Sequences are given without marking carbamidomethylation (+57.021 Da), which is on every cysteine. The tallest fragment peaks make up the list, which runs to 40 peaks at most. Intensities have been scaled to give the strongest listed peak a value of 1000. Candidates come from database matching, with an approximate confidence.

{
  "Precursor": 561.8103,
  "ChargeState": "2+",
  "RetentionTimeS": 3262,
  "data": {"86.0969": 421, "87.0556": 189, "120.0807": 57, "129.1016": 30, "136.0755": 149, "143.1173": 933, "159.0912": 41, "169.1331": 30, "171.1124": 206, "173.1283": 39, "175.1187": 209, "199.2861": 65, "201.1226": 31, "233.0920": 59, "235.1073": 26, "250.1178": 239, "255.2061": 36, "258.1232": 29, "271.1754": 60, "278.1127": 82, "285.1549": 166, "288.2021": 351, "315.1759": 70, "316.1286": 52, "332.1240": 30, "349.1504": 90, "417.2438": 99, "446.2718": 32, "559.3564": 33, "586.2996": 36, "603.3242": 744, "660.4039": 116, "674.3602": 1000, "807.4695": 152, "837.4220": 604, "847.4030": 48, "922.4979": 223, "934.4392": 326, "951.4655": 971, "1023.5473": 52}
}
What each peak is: 86.0969 immonium L/I | 288.2021 y2 | 922.4979 y8 | 175.1187 y1 | 807.4695 y7 | 660.4039 y6 | 271.1754 y2-NH3 | 120.0807 immonium F | 1023.5473 y9 | 173.1283 a2 | 559.3564 y5 | 446.2718 y4 | 201.1226 b2
Proposed peptide: VTDFTLTGLR [99%]
Mods: none; Matched intensity: 22%; Bond coverage: 8 of 9; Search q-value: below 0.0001; Organism: Schistosoma mansoni
Further peaks fit a co-eluting peptide: GINYAWELR/2 at m/z 561.29, with 171.1124 b2 | 285.1549 b3 | 417.2438 y3 | 603.3242 y4 | 674.3602 y5 | 837.4220 y6 | 951.4655 y7

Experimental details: Origin (species): Schistosoma mansoni. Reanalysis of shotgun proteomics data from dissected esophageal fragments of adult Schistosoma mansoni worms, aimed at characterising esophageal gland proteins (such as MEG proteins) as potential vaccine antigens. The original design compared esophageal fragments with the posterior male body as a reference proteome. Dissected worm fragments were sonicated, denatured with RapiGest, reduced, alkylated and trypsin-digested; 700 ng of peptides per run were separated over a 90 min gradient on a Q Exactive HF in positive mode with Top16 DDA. Sample details: material: esophageal fragment of adult worm; time: adult, 45 days after mouse infection. Protease used: trypsin. Mass spectrometer: Q Exactive HF.